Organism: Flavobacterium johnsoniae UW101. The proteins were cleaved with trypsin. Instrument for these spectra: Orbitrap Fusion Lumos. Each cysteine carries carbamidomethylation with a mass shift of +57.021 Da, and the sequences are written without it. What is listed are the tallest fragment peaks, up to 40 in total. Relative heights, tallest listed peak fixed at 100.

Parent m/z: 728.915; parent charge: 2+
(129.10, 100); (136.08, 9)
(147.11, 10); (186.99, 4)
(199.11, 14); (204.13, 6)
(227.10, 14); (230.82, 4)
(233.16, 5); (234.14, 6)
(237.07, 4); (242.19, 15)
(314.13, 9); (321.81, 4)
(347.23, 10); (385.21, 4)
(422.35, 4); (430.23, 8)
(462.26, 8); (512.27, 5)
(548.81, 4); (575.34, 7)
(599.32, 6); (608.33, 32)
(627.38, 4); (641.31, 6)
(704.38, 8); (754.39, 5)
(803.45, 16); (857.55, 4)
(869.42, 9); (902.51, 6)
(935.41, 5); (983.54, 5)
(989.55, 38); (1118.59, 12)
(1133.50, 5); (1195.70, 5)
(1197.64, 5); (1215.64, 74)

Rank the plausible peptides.
LKPESVVELDLSK (almost certain)

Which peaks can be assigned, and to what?
129.10 (y1-H2O+) | 1215.64 (y11+) | 989.55 (y9+) | 608.33 (y11++) | 803.45 (y7+) | 242.19 (b2+) | 199.11 (int(PE-CO)) | 227.10 (int(PE)) | 1118.59 (y10+) | 147.11 (y1+) | 347.23 (y3+) | 314.13 (int(PES)) | 704.38 (y6+) | 462.26 (y4+) | 575.34 (y5+) | 902.51 (y8+) | 599.32 (y11-H2O++) | 234.14 (y2+) | 641.31 (int(PESVVE)) | 512.27 (int(PESVV)) | 1197.64 (y11-H2O+)